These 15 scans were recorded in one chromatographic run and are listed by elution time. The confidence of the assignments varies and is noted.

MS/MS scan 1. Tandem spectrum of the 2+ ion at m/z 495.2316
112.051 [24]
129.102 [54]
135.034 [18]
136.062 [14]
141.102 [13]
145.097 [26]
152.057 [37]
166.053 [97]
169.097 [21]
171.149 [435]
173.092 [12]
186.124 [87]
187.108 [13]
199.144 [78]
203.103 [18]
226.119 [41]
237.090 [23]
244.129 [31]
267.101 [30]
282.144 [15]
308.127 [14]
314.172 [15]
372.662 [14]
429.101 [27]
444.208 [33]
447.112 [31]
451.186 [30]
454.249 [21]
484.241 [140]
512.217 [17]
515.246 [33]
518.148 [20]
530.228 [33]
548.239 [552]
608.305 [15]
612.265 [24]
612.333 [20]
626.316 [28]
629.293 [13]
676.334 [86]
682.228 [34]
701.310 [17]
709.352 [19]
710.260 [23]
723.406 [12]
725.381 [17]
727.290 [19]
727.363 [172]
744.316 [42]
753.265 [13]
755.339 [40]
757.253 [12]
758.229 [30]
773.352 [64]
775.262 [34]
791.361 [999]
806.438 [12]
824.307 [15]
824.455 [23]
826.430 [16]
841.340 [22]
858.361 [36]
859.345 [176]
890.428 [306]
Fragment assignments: 372.662 [b7^2], 444.208 [b4], 515.246 [b5], 612.265 [b6-NH3], 629.293 [b6], 727.290 [b7-NH3], 744.316 [b7], 841.340 [b8-NH3], 858.361 [b8]
Interpretation: KADEANDNL
Confidence in the match: 0.85
Modified residues: none; Theoretical neutral mass: 988.4462 Da; Precursor error: +2.5 ppm; Share of listed intensity explained: 5%; Cleavages seen: 5 of 8; Order taken from the database: K1-E4
Likely also present: VVDKPPSTM(ox)/2 at m/z 495.25, with 166.053 [y1], 199.144 [b2], 267.101 [y2], 314.172 [b3], 451.186 [y4], 548.239 [y5], 676.334 [y6], 723.406 [b7], 791.361 [y7], 824.455 [b8], 890.428 [y8]

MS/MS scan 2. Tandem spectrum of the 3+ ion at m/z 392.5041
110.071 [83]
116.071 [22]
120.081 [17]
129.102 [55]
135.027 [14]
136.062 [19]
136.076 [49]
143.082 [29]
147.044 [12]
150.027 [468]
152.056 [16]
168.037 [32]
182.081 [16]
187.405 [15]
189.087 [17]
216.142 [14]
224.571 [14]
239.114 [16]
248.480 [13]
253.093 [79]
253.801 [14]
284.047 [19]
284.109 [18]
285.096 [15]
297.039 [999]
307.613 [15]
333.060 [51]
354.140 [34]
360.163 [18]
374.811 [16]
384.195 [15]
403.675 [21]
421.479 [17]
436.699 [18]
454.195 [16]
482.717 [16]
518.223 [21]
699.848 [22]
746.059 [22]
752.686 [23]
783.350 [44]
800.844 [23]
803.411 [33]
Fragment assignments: none
Interpretation: unassigned

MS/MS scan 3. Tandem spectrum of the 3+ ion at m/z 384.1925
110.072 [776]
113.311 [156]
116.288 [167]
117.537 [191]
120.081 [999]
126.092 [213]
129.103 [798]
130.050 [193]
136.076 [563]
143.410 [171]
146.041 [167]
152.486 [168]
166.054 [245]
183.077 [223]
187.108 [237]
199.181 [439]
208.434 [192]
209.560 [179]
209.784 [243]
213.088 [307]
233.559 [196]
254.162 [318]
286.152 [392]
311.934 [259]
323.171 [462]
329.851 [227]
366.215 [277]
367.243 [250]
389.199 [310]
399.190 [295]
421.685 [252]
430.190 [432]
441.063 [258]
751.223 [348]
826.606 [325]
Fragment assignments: none
Interpretation: unknown

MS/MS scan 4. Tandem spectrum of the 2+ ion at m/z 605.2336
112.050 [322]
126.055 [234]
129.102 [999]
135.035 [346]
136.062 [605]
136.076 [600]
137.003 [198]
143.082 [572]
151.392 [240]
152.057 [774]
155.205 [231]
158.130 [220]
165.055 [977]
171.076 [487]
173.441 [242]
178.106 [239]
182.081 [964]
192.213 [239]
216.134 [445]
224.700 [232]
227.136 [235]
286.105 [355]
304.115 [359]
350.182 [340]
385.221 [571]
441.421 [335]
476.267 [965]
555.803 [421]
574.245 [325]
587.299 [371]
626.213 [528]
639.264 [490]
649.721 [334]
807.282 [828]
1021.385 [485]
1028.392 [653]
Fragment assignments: none
Interpretation: not identified

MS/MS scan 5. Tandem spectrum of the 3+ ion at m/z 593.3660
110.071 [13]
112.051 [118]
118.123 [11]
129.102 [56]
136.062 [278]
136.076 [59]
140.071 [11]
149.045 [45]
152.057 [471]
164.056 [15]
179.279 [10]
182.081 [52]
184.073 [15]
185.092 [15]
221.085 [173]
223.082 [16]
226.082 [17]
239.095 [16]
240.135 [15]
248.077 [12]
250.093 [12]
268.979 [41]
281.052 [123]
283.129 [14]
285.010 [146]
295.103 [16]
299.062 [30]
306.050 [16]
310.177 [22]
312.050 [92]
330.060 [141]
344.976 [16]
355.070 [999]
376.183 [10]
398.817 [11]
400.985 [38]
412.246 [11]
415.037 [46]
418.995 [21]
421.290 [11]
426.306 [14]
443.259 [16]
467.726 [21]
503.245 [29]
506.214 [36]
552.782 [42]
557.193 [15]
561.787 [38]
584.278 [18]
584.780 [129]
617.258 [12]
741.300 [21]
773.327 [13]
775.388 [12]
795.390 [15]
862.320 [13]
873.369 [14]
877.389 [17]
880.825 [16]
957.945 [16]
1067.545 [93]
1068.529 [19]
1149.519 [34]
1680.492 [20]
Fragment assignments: none
Interpretation: unknown

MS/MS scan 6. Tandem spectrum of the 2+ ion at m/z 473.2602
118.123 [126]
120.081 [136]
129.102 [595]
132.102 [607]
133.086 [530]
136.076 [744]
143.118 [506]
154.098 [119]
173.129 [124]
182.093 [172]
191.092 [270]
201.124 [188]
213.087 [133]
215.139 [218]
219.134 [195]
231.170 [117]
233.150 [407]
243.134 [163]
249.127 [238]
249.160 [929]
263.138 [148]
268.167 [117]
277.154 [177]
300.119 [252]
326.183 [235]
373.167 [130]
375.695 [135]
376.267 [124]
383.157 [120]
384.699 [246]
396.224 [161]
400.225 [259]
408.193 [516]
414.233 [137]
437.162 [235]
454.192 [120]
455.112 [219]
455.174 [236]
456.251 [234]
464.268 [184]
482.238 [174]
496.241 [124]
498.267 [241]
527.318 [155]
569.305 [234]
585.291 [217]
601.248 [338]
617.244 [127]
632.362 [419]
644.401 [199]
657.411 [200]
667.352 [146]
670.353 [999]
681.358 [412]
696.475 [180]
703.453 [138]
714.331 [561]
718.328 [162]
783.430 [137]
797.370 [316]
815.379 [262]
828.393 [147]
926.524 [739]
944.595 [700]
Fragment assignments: none
Interpretation: no confident match

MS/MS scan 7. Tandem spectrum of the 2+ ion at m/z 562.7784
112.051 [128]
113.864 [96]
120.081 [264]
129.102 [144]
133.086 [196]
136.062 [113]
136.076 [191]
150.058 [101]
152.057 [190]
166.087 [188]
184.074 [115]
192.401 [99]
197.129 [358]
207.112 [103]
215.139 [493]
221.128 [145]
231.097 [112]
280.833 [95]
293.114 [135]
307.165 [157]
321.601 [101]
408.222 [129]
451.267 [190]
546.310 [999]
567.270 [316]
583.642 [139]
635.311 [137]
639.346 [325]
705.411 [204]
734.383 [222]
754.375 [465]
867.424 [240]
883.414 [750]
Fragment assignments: none
Interpretation: not identified

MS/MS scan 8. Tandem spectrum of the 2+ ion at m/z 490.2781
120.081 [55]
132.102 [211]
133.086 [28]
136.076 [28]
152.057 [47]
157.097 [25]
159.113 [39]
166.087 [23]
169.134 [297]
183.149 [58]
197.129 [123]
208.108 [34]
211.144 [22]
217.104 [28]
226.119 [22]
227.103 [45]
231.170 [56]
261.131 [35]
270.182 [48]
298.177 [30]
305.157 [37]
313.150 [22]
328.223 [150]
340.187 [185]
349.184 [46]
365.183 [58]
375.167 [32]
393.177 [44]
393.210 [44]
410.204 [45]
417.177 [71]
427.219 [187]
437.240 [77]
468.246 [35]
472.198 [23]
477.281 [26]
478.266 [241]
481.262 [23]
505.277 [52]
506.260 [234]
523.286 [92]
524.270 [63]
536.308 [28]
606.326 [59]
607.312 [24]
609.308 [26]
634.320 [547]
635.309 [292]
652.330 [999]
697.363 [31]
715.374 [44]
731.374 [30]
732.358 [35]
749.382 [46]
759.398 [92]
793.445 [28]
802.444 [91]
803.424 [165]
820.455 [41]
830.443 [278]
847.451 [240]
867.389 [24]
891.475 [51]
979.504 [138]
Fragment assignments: 132.102 [y1], 169.134 [int PV-CO], 183.149 [int PL-CO], 197.129 [int PV], 208.108 [b2-H2O], 211.144 [int PL], 226.119 [b2], 227.103 [int EP], 231.170 [y2], 298.177 [int SPL], 313.150 [b3], 328.223 [y3], 340.187 [int PLE], 393.177 [b4-NH3], 410.204 [b4], 427.219 [int SPLE], 437.240 [int PLEP], 505.277 [b5-H2O], 506.260 [b5-NH3], 523.286 [b5], 524.270 [int PSPLE], 536.308 [int PLEPV], 634.320 [b6-H2O], 635.309 [b6-NH3], 652.330 [b6], 731.374 [b7-H2O], 732.358 [b7-NH3], 749.382 [b7], 830.443 [b8-H2O]
Interpretation: QPSPLEPVI
Confidence in the match: 0.98
Modified residues: none; Theoretical neutral mass: 978.5386 Da; Precursor error: +3.1 ppm; Share of listed intensity explained: 68%; Cleavages seen: 7 of 8; Order taken from the database: Q1-P2

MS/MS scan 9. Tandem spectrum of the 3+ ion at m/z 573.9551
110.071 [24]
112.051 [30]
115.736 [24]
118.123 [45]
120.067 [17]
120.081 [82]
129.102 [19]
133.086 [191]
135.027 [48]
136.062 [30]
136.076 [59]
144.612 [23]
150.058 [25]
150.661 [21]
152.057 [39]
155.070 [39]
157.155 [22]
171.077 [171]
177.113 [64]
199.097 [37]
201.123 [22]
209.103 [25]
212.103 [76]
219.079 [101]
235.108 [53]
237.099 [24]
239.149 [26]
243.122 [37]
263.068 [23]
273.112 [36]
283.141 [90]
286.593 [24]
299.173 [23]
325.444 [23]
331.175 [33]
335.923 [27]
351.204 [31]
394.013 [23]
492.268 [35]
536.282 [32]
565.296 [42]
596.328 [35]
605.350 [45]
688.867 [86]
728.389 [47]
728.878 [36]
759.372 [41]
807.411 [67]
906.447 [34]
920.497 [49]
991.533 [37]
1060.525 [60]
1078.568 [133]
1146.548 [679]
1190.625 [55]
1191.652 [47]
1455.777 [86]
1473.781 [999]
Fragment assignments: none
Interpretation: none found

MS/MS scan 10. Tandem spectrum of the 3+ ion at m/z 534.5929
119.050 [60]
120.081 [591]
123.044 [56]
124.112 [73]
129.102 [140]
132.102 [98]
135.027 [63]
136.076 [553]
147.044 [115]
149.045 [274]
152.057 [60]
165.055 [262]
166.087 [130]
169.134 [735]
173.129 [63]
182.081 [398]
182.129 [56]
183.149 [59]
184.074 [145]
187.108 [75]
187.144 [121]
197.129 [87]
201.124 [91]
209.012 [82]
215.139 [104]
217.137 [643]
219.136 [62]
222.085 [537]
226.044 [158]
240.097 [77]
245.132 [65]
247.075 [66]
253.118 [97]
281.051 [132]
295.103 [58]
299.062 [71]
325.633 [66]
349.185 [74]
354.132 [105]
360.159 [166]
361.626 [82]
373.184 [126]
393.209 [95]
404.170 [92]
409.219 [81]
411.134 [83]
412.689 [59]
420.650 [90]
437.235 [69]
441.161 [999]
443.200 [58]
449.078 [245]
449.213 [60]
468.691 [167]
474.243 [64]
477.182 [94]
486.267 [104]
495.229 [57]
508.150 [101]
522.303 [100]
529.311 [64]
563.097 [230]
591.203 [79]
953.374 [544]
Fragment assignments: none
Interpretation: no confident match

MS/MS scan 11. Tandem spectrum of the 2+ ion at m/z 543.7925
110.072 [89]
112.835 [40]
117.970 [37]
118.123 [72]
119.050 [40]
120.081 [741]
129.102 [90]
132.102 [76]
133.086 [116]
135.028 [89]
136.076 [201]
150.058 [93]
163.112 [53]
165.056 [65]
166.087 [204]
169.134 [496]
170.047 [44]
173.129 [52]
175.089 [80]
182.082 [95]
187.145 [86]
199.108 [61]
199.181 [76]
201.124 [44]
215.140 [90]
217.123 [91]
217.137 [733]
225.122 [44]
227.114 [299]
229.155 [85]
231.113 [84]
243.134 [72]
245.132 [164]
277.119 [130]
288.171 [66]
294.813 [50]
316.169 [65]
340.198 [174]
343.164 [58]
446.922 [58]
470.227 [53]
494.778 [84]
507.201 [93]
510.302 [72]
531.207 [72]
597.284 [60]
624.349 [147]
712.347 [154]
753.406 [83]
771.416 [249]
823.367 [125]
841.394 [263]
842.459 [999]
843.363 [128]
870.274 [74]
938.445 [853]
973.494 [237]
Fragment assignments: 110.072 [immonium H], 120.081 [immonium F], 217.137 [a2], 227.114 [y2], 245.132 [b2], 288.171 [a3], 316.169 [b3], 340.198 [y3], 510.302 [y5], 624.349 [y6], 771.416 [y7], 842.459 [y8], 973.494 [y9]
Interpretation: IMAFNGIIHA
Confidence in the match: 0.99
Modified residues: none; Theoretical neutral mass: 1085.5692 Da; Precursor error: +1.2 ppm; Share of listed intensity explained: 45%; Cleavages seen: 7 of 9; Order taken from the database: G6-I7, H9-A10

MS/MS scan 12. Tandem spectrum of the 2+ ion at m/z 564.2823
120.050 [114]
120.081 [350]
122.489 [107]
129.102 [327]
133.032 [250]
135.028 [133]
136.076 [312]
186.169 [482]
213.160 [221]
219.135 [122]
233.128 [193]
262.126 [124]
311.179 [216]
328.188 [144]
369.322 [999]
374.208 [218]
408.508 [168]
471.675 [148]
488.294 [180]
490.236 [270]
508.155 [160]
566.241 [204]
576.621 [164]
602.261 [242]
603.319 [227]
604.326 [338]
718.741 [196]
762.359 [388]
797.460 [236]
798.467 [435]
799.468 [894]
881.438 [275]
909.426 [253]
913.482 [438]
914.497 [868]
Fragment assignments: none
Interpretation: none found

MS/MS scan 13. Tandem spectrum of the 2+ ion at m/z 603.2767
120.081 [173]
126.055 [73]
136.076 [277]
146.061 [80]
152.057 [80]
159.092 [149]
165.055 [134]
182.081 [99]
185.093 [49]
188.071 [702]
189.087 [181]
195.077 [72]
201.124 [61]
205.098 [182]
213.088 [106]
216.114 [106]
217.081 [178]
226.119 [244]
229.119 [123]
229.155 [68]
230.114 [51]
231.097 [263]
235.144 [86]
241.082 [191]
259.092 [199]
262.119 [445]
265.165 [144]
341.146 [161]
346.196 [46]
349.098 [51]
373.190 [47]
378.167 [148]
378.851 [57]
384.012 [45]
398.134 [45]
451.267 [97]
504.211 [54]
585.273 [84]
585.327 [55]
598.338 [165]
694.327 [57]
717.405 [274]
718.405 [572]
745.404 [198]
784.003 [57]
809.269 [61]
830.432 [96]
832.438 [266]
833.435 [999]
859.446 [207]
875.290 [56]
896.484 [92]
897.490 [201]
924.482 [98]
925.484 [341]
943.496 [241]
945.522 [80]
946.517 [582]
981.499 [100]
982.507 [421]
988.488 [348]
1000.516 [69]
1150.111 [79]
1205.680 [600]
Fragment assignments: none
Interpretation: not identified

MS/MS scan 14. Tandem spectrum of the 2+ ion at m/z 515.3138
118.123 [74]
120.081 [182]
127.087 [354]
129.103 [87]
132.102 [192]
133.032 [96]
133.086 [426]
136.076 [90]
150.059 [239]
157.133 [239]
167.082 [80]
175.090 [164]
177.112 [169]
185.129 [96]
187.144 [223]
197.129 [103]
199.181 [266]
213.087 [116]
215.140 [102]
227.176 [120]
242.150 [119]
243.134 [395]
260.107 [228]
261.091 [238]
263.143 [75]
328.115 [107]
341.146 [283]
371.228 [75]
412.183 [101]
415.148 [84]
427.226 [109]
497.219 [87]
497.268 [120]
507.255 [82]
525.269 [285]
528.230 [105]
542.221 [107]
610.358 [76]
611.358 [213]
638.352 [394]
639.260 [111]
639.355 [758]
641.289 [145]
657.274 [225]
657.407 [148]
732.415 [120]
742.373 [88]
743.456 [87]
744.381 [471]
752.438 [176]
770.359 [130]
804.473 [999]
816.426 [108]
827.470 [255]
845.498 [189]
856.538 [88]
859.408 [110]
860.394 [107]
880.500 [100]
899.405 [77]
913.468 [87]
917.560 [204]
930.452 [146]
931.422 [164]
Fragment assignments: 132.102 [y1], 157.133 [a2], 185.129 [b2], 243.134 [y2-H2O], 732.415 [y6], 845.498 [y7], 880.500 [b8-H2O]
Interpretation: ALLEKLTEL
Confidence in the match: 0.35
Likely also present: ILFNRVLGV/2 at m/z 515.82, with 227.176 [b2], 657.407 [y6], 743.456 [b6], 804.473 [y7], 856.538 [b7], 917.560 [y8]

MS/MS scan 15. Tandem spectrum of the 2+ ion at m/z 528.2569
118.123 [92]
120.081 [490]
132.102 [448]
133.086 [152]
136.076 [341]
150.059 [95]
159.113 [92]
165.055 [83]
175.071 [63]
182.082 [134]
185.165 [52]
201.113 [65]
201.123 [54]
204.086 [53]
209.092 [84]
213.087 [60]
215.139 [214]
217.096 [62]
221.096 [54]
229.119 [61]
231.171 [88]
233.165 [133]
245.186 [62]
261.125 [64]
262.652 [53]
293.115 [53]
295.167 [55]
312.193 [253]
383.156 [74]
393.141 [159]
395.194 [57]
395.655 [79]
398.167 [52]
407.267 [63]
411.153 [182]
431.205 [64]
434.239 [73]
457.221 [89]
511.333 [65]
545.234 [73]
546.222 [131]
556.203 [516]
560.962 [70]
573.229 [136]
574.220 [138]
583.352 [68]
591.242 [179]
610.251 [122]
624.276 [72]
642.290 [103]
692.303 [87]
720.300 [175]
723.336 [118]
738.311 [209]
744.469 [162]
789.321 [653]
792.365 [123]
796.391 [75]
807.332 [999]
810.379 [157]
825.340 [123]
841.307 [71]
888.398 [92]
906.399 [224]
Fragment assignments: none
Interpretation: unassigned

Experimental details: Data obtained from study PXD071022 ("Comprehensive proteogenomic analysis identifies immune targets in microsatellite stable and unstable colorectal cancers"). The biological source of the sample is Homo sapiens. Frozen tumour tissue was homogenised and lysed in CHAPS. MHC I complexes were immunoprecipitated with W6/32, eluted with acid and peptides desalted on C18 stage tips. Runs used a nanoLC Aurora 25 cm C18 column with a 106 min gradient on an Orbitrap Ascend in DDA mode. The sample: material: primary tumor tissue (rectum); clinical group: rectum adenocarcinoma; extract: HLA class I peptides (W6/32 immunoprecipitation). No protease step here; the peptides were measured undigested. Data acquired on Orbitrap Ascend.